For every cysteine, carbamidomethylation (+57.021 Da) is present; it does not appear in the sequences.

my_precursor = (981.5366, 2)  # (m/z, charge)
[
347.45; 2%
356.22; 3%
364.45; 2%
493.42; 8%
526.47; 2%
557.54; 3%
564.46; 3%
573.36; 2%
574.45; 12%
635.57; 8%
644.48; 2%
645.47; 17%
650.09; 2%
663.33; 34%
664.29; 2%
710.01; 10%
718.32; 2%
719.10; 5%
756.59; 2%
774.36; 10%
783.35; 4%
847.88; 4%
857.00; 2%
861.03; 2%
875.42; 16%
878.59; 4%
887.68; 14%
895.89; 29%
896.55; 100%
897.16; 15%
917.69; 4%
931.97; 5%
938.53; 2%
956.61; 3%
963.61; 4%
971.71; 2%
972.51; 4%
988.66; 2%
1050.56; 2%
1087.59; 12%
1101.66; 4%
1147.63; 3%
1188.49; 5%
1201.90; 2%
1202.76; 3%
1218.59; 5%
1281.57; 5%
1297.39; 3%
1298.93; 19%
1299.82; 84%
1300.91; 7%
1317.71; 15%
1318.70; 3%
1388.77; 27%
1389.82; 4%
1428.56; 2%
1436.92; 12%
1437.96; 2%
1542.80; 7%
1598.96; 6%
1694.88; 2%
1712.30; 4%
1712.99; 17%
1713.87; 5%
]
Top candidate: VAPEEHPTLLTEAPLNPK(+6)
Reliability: 0.99
Mods: a heavy SILAC label on K18 | Chemical formula: C82[13C]6H142N22O28 | Cleavages seen: 13 of 17 | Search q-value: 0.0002
Peaks accounted for: [(574.45, "y5"), (645.47, "y6"), (774.36, "y7"), (875.42, "y8"), (988.66, "y9"), (1101.66, "y10"), (1202.76, "y11"), (1299.82, "y12"), (1436.92, "y13"), (719.10, "y13^2+"), (896.55, "y16^2+"), (931.97, "y17^2+"), (663.33, "b6"), (1087.59, "b10"), (1317.71, "b12"), (1388.77, "b13"), (1598.96, "b15"), (1712.99, "b16"), (857.00, "b16^2+"), (557.54, "y5-NH3"), (756.59, "y7-H2O"), (710.01, "y13-H2O^2+"), (887.68, "y16-H2O^2+"), (956.61, "b9-H2O"), (972.51, "prec-H2O^2+"), (664.29, "b6 isotope"), (1300.91, "y12 isotope"), (1318.70, "b12 isotope"), (1389.82, "b13 isotope"), (1437.96, "y13 isotope"), (1713.87, "b16 isotope")]

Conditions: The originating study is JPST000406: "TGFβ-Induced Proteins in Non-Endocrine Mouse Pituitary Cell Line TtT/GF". Biological source: Mus musculus. Conditions of this sample: strain: TtT/GF; material: cultured cells; silac mix: vehicle (light) and TGFβ (heavy); fraction: fraction 5. Digestion of the proteins employed trypsin. These spectra were measured on LTQ Orbitrap. Fragment masses are of low resolution, good to about 0.5 m/z.